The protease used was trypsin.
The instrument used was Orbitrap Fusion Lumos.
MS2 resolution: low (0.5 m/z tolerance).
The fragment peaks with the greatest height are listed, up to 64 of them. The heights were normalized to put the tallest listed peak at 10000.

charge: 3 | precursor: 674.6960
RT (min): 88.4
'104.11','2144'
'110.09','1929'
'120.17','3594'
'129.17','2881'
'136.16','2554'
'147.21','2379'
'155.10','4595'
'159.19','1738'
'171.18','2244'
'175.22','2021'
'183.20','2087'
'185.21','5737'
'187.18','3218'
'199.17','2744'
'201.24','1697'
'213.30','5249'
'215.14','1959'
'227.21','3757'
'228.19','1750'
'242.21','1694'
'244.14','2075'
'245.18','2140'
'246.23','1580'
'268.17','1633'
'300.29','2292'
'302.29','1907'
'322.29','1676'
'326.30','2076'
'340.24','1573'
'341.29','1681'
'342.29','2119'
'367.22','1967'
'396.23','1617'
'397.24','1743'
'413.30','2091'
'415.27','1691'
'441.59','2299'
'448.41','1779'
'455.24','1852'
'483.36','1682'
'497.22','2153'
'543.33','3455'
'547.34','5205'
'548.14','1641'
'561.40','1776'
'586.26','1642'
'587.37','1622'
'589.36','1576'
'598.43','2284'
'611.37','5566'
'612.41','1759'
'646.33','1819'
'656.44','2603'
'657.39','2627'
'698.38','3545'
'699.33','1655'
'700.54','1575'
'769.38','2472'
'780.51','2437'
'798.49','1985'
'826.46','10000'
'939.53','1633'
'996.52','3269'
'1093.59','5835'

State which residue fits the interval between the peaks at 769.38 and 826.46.
The residue mass of glycine (G) is 57.02, which matches the gap of 57.08.

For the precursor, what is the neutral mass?
2021.066 Da [(m/z − 1.00728) × 3].

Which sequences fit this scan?
1. LVIASGGLSMPGLGASPFGYK, probability 0.99

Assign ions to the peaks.
imm(M)	104.11
imm(F)	120.17
y1-H2O	129.17
imm(Y)	136.16
y1	147.21
a2	185.21
b2	213.30
b3	326.30
y3	367.22
b4	397.24
y11++	547.34
b7	598.43
y5	611.37
y5 M+1	612.41
y13++	656.44
y6	698.38
y6 M+1	699.33
y7	769.38
b9-H2O	780.51
b9	798.49
y8	826.46
y9	939.53
y10	996.52
y11	1093.59

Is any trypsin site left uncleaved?
No site was missed.

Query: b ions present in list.
b2, b3, b4, b7 and b9.

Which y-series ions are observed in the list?
y1, y3, y5, y6, y7, y8, y9, y10, y11 and y13.